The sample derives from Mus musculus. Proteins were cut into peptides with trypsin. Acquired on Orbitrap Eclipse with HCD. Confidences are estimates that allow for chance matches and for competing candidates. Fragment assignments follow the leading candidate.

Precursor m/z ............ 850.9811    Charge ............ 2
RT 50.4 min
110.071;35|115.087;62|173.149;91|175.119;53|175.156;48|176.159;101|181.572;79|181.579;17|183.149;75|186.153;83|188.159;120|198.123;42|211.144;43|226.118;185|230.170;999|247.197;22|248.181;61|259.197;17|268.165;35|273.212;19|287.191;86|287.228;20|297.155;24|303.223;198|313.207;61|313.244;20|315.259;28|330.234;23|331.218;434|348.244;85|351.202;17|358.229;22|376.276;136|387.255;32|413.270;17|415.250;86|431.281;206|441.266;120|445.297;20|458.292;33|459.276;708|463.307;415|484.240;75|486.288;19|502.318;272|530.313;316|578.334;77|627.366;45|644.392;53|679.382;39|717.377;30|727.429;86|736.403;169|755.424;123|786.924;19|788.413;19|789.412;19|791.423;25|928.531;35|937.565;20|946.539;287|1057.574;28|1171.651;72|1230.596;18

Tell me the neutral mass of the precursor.
1699.948 Da, found by subtracting 1.00728 from the m/z and multiplying the difference by 2.

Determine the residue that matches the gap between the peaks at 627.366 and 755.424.
Between the peaks lies a gap of 128.058, matching glutamine (Q), for which the residue mass is 128.059.

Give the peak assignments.
- 376.28: y1 +K[TMT6plex]
- 463.31: y2 +S
- 578.33: y3 +D
- 679.38: y4 +T
- 736.40: y5 +G
- 946.54: y7 +PL
- 1171.65: y9 +PQ
- 331.22: b1 +[TMT6plex]-T
- 459.28: b2 +Q
- 530.31: b3 +A
- 627.37: b4 +P
- 755.42: b5 +Q
- 445.30: y2-H2O
- 928.53: y7-H2O
- 1057.57: y8-NH3
- 441.27: b2-H2O
- 303.22: a1
- 431.28: a2
- 502.32: a3
- 727.43: a5
- 183.15: int PL-CO
- 198.12: int PQ-CO
- 211.14: int PL
- 226.12: int PQ
- 268.17: int PLG
- 297.16: int QAP
- 484.24: int PLGTD
- 230.17: cleaved tag

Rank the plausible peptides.
[TMT6plex]-TQAPQPLGTDSK[TMT6plex]
Posterior probability: 99%

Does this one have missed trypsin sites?
No missed cleavages.

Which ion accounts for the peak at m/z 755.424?
The annotation at m/z 755.424 is b5, which stands for the first 5 residues (TQAPQ), charge 1+.